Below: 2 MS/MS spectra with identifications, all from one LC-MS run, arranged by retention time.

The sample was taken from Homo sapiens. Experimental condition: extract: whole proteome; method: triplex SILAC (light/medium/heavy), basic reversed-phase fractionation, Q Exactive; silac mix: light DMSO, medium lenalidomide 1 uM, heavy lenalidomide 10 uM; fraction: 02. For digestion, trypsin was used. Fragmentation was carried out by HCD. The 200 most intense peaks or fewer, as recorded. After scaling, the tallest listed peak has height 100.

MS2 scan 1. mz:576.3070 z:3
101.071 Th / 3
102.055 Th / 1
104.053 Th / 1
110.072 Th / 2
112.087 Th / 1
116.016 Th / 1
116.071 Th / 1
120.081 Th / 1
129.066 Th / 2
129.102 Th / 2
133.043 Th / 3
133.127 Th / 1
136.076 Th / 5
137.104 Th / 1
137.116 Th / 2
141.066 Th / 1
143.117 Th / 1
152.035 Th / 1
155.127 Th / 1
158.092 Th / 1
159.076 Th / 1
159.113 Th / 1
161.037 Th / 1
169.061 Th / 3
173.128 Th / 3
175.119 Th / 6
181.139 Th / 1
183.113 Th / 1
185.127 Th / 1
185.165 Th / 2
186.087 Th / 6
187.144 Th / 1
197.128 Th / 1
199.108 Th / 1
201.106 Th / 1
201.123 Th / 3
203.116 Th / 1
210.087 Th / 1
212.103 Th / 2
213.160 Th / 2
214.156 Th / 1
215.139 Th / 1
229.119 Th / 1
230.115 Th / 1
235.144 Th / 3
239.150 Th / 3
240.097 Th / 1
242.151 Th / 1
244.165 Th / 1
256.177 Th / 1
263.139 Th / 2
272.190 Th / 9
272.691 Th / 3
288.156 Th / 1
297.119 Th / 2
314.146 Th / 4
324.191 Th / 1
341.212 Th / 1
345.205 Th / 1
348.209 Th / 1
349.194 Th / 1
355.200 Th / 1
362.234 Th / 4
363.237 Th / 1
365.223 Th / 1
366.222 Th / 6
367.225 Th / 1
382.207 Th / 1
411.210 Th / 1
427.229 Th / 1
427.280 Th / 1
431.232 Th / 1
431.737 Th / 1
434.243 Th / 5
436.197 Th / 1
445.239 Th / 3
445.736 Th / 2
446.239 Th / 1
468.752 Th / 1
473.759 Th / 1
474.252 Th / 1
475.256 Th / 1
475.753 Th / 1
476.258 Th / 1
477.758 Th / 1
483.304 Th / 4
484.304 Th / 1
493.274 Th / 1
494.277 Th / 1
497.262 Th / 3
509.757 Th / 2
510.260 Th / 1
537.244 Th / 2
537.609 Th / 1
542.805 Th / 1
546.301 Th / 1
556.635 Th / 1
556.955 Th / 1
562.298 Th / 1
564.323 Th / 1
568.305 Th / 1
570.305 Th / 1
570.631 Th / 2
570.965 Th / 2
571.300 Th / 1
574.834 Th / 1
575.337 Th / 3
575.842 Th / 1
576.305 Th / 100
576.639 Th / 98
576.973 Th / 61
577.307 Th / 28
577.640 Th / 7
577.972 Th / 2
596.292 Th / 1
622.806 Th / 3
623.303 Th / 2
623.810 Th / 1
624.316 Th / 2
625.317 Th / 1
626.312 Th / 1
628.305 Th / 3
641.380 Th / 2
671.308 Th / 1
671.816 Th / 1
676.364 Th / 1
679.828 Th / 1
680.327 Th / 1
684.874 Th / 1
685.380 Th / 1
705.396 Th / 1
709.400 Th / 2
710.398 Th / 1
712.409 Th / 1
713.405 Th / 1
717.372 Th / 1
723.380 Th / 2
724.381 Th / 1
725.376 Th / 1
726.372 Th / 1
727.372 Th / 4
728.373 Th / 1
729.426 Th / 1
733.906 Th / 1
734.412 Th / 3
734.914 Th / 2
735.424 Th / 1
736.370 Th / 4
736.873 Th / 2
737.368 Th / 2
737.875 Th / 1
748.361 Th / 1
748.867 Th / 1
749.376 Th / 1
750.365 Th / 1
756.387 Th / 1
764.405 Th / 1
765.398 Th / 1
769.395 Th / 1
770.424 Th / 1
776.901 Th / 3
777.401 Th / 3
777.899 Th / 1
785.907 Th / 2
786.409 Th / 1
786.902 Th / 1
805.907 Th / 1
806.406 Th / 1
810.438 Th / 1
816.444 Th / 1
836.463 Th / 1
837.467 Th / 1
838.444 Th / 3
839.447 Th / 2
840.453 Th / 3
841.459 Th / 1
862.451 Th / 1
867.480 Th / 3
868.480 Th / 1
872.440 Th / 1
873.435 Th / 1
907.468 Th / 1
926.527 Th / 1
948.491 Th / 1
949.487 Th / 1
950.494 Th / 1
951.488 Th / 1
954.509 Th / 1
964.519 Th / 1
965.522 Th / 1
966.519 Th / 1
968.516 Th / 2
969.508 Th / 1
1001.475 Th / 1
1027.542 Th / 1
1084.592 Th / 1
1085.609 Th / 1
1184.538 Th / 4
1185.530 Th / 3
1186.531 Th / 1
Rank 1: VRLNPEEC(cam)ADVLRR [confident, 99%]
Modified residues: carbamidomethylation on C8; Error: +2.7 ppm; Intensity explained: 68%; From protein: WD repeat-containing protein 11 (WDR11, Q9BZH6); Residues whose order the peaks leave open: V1-R2, P5-E6, A9-D10, V11-R13
Marked peaks:
- y1, 175.12
- y4^2+, 272.19
- y6^2+, 365.22
- y7^2+, 445.24
- y8^2+, 509.76
- y10^2+, 622.81
- y11^2+, 679.83
- y12^2+, 736.37
- b2, 256.18
- b4, 483.30
- b6, 709.40
- b6^2+, 355.20
- b7, 838.44
- b10, 1184.54
- b13^2+, 776.90
- y1-NH3, 158.09
- y3-NH3, 427.28
- y5-NH3, 641.38
- y6-NH3, 712.41
- y7-NH3, 872.44
- y8-NH3, 1001.48
- y11-NH3^2+, 671.31
- y12-H2O^2+, 727.37
- y13-NH3^2+, 805.91
- b2-NH3, 239.15
- b2-NH3^2+, 120.08
- b7-NH3^2+, 411.21
- parent-H2O^3+, 570.31
- parent-NH3^3+, 570.63
- parent^3+, 576.31
- Imm-E, 102.06
- Imm-R-NH3, 112.09
- Imm-C(cam), 133.04
- y4^2+ iso1, 272.69
- y7^2+ iso1, 445.74
- y7^2+ iso2, 446.24
- b4 iso1, 484.30
- y8^2+ iso1, 510.26
- parent-NH3^3+ iso1, 570.97
- parent-NH3^3+ iso2, 571.30
- parent^3+ iso1, 576.64
- parent^3+ iso2, 576.97
- parent^3+ iso3, 577.31
- y10^2+ iso1, 623.30
- y10^2+ iso2, 623.81
- y10^2+ iso3, 624.32
- y11^2+ iso1, 680.33
- b6 iso1, 710.40
- y12^2+ iso1, 736.87
- y12^2+ iso2, 737.37
- y12^2+ iso3, 737.88
- b13^2+ iso1, 777.40
- b13^2+ iso2, 777.90
- y13-NH3^2+ iso1, 806.41
- b7 iso1, 839.45

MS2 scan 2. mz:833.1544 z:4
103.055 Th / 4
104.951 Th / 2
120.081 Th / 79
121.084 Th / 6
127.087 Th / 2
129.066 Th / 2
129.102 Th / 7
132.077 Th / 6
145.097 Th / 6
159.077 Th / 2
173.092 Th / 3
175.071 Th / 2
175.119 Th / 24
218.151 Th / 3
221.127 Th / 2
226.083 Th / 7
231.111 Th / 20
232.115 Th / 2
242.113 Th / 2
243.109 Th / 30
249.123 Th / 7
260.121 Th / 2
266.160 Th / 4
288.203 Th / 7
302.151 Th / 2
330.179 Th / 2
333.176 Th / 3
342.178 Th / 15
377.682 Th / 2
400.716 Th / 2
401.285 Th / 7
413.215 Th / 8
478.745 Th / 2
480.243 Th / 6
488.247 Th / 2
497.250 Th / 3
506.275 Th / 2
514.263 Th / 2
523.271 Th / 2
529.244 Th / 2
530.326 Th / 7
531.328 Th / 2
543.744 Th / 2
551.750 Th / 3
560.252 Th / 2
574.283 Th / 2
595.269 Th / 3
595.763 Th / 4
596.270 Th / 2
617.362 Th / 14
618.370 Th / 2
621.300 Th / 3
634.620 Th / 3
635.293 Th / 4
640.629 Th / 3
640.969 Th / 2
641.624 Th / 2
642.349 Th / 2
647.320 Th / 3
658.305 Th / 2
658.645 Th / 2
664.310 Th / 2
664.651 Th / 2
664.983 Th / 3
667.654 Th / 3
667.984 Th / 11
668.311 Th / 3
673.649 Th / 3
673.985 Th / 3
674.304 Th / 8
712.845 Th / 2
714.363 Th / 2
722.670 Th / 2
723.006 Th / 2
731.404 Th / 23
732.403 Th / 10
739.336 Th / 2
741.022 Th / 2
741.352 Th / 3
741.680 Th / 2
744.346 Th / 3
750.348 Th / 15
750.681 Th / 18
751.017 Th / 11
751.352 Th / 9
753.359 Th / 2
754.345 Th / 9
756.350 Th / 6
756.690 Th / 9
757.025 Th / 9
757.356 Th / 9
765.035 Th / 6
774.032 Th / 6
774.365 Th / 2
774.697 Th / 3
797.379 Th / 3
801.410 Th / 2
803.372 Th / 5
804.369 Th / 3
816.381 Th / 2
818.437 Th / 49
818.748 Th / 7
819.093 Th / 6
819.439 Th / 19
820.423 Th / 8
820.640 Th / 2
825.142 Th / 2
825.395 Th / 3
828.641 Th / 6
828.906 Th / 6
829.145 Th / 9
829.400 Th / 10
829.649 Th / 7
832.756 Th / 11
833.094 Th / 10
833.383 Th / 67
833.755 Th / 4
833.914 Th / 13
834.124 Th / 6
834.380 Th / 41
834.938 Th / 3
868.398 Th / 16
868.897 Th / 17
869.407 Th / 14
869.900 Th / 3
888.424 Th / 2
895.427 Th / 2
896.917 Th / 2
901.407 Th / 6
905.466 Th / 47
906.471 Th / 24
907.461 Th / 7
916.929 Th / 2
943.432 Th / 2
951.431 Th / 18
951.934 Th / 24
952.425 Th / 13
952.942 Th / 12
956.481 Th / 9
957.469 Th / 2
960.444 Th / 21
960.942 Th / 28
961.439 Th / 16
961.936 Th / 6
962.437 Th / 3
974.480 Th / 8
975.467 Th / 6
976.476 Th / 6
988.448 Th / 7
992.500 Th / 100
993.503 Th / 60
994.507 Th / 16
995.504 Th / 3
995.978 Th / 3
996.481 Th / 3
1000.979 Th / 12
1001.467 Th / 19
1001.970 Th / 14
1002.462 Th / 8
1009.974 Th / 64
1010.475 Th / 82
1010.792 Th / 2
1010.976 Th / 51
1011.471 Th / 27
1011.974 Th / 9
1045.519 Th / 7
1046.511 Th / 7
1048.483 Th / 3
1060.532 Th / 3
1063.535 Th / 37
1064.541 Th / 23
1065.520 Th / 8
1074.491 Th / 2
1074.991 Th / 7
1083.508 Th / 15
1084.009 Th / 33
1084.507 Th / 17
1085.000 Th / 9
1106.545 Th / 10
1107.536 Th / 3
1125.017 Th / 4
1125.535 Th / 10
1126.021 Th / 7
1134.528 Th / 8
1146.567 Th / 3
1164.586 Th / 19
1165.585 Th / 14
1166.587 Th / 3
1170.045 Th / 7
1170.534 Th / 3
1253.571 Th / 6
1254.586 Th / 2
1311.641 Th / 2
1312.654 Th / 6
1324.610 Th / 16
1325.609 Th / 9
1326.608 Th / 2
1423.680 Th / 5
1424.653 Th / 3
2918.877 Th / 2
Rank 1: KHNTGTDFSNSSTKTEPSVFTASSSNSELIR [confident, 99%]
Modified residues: none; Error: +2.3 ppm; Intensity explained: 65%; From protein: Deubiquitinating protein VCPIP1 (VCPIP1, Q96JH7); Residues whose order the peaks leave open: K1-H2, N3-D7, S12-K14, T15-E16
Marked peaks:
- y1, 175.12
- y2, 288.20
- y3, 401.29
- y4, 530.33
- y5, 617.36
- y6, 731.40
- y7, 818.44
- y8, 905.47
- y9, 992.50
- y10, 1063.54
- y11, 1164.59
- y12, 1311.64
- y20^3+, 714.36
- b2, 266.16
- b7, 754.35
- b7^2+, 377.68
- b8, 901.41
- b9, 988.45
- b10^2+, 551.75
- b11^2+, 595.27
- b14^2+, 753.36
- b16^2+, 868.40
- b17^2+, 916.93
- b18^2+, 960.44
- b18^3+, 640.63
- b19^2+, 1009.97
- b19^3+, 673.65
- b20^2+, 1083.51
- b20^3+, 722.67
- b21^3+, 756.35
- y7-NH3, 801.41
- y7-H2O^2+, 400.72
- y9-H2O, 974.48
- y9-NH3, 975.47
- y9-NH3^2+, 488.25
- y10-H2O, 1045.52
- y10-NH3, 1046.51
- y10-H2O^2+, 523.27
- y11-H2O, 1146.57
- y11-NH3^2+, 574.28
- y12-H2O^2+, 647.32
- b14-H2O^2+, 744.35
- b18-H2O^2+, 951.43
- b18-NH3^2+, 951.93
- b19-H2O^2+, 1000.98
- b19-NH3^2+, 1001.47
- b20-H2O^2+, 1074.49
- b20-NH3^2+, 1074.99
- b21-H2O^2+, 1125.02
- parent-H2O^4+, 828.64
- internal-TA-CO, 145.10
- internal-TG, 159.08
- internal-TA, 173.09
- internal-SS, 175.07
- internal-FT-CO, 221.13
- internal-FT-H2O, 231.11
- internal-FT, 249.12
- Imm-F, 120.08
- Imm-F iso1, 121.08
- internal-FT-H2O iso1, 232.12
- y4 iso1, 531.33
- y5 iso1, 618.37
- b18^3+ iso1, 640.97
- b19^3+ iso1, 673.99
- b20^3+ iso1, 723.01
- y6 iso1, 732.40
- b21^3+ iso1, 756.69
- b21^3+ iso2, 757.03
- b21^3+ iso3, 757.36
- y7 iso1, 819.44
- b16^2+ iso1, 868.90
- y8 iso1, 906.47
- b18^2+ iso1, 960.94
- b18^2+ iso2, 961.44
- b18^2+ iso3, 961.94
- y9-NH3 iso1, 976.48
- y9 iso1, 993.50
- y9 iso2, 994.51
- y9 iso3, 995.50
- b19-NH3^2+ iso1, 1001.97
- b19^2+ iso1, 1010.48
- b19^2+ iso2, 1010.98
- b19^2+ iso3, 1011.47
- y10 iso1, 1064.54
- b20^2+ iso1, 1084.01
- b20^2+ iso2, 1084.51
- b20^2+ iso3, 1085.00
- y11 iso1, 1165.59
- y11 iso2, 1166.59